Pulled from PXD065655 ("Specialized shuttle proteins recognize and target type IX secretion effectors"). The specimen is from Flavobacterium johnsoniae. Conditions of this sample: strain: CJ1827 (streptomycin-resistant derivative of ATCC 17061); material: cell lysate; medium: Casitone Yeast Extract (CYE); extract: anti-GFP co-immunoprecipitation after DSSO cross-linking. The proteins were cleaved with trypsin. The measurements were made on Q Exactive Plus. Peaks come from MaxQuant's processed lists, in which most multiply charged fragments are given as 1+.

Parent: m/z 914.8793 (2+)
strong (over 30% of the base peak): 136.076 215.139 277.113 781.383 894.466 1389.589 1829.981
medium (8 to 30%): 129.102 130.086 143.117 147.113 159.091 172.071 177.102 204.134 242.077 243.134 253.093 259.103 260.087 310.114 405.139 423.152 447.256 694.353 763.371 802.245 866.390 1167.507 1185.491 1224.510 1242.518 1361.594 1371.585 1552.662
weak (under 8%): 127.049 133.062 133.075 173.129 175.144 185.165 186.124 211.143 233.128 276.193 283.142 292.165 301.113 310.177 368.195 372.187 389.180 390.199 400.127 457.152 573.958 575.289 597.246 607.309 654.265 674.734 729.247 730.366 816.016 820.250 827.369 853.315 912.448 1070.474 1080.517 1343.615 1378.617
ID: ELFANDHGWDGFYNGS, 99%
Mods: none | Elemental formula: C83H105N21O27 | Precursor error: -2.6 ppm | Explained intensity: 47% | Bond coverage: 9 of 15 | Precursor neutral mass: 1827.744 Da | Order not shown by the fragments: E1-L2, A4-N5, D6-H7, G8-W9, N14-S16
Fragment annotation: 277.113 = y3 | 243.134 = b2 | 390.199 = b3 | 575.289 = b5 | 827.369 = b7 | 1070.474 = b9 | 1185.491 = b10 | 1242.518 = b11 | 1389.589 = b12 | 1552.662 = b13 | 259.103 = y3-H2O | 260.087 = y3-NH3 | 423.152 = y4-NH3 | 372.187 = b3-H2O | 866.390 = b8-H2O | 1167.507 = b10-H2O | 1224.510 = b11-H2O | 1371.585 = b12-H2O | 215.139 = a2 | 1361.594 = a12 | 172.071 = int(NG) | 253.093 = int(DH) | 301.113 = int(AND) | 310.114 = int(DHG) | 136.076 = immonium Y | 159.091 = immonium W